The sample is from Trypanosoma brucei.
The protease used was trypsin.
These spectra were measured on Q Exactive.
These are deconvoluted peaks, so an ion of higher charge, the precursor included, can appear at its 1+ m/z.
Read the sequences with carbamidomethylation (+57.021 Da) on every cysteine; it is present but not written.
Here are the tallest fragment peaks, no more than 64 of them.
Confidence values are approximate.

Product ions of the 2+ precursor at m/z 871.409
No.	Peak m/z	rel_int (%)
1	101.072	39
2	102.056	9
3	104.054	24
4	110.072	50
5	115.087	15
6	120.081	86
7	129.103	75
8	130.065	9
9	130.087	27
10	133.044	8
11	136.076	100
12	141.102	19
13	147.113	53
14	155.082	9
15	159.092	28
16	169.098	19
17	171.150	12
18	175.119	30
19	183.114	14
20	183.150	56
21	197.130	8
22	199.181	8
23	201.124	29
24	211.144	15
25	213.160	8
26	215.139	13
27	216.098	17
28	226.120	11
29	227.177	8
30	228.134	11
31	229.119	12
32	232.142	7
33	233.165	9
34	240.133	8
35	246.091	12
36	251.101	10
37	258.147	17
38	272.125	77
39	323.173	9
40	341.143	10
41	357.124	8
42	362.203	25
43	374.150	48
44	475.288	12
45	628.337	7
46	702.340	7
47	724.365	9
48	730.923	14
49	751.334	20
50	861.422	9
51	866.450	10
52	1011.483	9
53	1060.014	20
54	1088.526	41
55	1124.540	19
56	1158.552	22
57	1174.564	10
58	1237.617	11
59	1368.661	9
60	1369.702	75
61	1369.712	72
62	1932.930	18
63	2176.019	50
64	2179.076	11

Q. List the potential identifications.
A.
1. MNQMIEEYEVISQK, probability 99%

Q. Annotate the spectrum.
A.
* 101.072 = Imm-Q
* 102.056 = Imm-E
* 104.054 = Imm-M
* 129.103 = y1-18
* 130.087 = y1-17
* 136.076 = Imm-Y
* 147.113 = y1
* 246.091 = b2
* 258.147 = y2-17
* 357.124 = b3-17
* 362.203 = y3
* 374.150 = b3
* 475.288 = y4
* 866.450 = y7
* 1124.540 = y9
* 1237.617 = y10
* 1368.661 = y11

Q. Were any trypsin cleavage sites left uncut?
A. No missed sites.

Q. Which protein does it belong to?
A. Kinesin, putative (Tb06.5F5.490, Q583P6), residues 458 to 471.

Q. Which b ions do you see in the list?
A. b2 and b3.